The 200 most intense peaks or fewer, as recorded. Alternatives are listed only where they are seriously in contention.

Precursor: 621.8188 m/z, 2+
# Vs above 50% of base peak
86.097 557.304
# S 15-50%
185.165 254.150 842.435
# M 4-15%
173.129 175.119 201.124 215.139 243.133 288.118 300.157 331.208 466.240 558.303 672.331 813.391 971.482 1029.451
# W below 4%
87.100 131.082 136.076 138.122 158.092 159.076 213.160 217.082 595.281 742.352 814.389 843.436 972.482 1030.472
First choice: ASLEGIDPEGVR
Probability: 99%
Other candidates: none close
Monoisotopic mass: 1241.6252 Da
Intensity explained: 77%
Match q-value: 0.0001
Peaks accounted for: 86.097 [L/I immonium], 557.304 [y5], 254.150 [b3-H2O], 842.435 [y8], 558.303 [y5 13C], 175.119 [y1], 331.208 [y3], 215.139 [internal LE-CO], 173.129 [internal SL-CO], 672.331 [y6], 971.482 [y9], 243.133 [internal LE], 201.124 [internal SL], 300.157 [internal LEG], 159.076 [b2], 87.100 [L/I immonium 13C], 158.092 [y1-NH3], 843.436 [y8 13C], 131.082 [a2], 972.482 [y9 13C]

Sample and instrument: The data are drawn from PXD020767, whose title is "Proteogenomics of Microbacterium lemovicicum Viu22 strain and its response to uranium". Taxonomy: Microbacterium sp. LEw-1055. Proteins separated by SDS-PAGE, bands sliced and digested with trypsin; peptides analysed by nanoLC-MS/MS on a Q Exactive HF with a 180-min gradient. Experimental condition: strain: Viu22. The protease used was trypsin. Instrument used: Q Exactive HF.